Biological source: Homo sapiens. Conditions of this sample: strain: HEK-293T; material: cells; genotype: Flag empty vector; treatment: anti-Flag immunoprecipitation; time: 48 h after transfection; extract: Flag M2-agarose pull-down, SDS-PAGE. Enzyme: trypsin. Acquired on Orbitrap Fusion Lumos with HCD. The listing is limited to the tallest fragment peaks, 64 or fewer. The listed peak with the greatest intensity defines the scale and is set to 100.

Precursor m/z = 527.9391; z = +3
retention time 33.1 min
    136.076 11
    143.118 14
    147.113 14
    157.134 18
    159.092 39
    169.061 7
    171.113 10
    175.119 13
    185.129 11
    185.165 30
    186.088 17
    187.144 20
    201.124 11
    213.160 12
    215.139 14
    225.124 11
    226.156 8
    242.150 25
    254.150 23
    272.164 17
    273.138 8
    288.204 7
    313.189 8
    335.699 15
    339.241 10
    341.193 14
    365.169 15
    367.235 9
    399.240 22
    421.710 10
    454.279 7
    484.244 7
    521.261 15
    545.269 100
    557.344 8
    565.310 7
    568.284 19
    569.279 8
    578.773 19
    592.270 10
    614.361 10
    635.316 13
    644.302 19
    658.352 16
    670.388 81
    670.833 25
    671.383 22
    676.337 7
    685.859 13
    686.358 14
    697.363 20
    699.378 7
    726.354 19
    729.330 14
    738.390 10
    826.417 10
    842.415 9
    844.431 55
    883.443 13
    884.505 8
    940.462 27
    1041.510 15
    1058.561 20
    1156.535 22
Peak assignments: y1 +K = 147.113, y2 +H(+57.02) = 341.193, y3 +L = 454.279, y5 +NE = 697.363, y6 +W = 883.443, y7 +G = 940.462, y8 +T = 1041.510, y8^2+ = 521.261, y9 +D = 1156.535, y9^2+ = 578.773, y10^2+ +L = 635.316, y11^2+ +A = 670.833, b2 +LQ = 242.150, b3 +A = 313.189, y4-H2O = 565.310, y12-NH3^2+ = 726.354, b2-NH3 = 225.124, imm W = 159.092
Interpretation: LQALDTGWNELH(+57.02)K, good, 90%
PTMs: carbamidomethylation on H12
Formula: C70H108N20O22
Calculated mass: 1580.7947 Da
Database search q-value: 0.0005
Taxon: Homo sapiens
Precursor neutral mass: 1580.795 Da
Order not shown by the fragments: L1-Q2, N9-E10